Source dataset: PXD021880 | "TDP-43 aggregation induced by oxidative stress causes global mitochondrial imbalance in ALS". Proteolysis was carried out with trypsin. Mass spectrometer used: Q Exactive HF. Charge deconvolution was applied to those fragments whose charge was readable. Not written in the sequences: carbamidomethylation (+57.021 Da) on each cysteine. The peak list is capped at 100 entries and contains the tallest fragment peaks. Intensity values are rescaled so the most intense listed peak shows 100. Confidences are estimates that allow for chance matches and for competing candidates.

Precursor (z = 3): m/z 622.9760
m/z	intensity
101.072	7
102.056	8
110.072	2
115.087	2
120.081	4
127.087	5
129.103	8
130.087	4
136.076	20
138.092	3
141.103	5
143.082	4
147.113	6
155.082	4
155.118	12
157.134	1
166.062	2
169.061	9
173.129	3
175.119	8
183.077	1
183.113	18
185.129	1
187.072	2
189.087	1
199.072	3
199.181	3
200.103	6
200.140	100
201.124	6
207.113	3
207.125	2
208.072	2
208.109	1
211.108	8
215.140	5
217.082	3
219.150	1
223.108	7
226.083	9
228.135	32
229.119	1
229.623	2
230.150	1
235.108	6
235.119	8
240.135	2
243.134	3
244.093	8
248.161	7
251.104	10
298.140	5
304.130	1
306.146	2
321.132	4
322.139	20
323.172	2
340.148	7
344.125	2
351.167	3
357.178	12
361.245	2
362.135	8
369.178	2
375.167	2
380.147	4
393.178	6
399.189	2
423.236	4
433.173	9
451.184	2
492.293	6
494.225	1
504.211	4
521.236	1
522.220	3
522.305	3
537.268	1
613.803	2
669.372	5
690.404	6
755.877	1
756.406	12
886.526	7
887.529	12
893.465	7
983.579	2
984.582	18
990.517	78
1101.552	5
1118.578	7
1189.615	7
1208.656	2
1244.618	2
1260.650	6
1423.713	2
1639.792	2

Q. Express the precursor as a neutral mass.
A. Using (m/z − 1.00728) × 3, the mass is 1865.906 Da.

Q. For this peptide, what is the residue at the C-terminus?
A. R = arginine.

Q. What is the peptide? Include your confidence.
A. NLESYAAQPHSFVFTR
P(correct): 0.99
Other possibilities: none in contention

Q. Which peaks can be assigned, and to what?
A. 175.119: y1, 423.236: y3, 522.305: y4, 669.372: y5, 756.406: y6, 893.465: y7, 990.517: y8, 1118.578: y9, 1189.615: y10, 1260.650: y11, 1423.713: y12, 755.877: y13²⁺, 1639.792: y14, 228.135: b2, 357.178: b3, 1101.552: y9-NH3, 211.108: b2-NH3, 340.148: b3-NH3, 200.140: a2, 115.087: internal-AA-CO, 143.082: internal-AA, 189.087: internal-ES-CO, 199.072: internal-ES-H2O, 200.103: internal-AQ, 207.113: internal-YA-CO, 207.125: internal-PH-CO, 215.140: internal-LE-CO, 217.082: internal-ES, 223.108: internal-SY-CO, 235.108: internal-YA, 235.119: internal-PH, 243.134: internal-LE, 251.104: internal-SY, 304.130: internal-SYA-H2O, 306.146: internal-YAA, 322.139: internal-SYA, 362.135: internal-ESY-H2O, 380.147: internal-ESY, 393.178: internal-SYAA, 451.184: internal-ESYA, 101.072: Q immonium, 102.056: E immonium, 110.072: H immonium, 120.081: F immonium, 136.076: Y immonium

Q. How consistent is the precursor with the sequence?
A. Theoretical m/z = 622.9760, thus error = +0.1 ppm.

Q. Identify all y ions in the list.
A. y1, y3, y4, y5, y6, y7, y8, y9, y10, y11, y12, y13 and y14.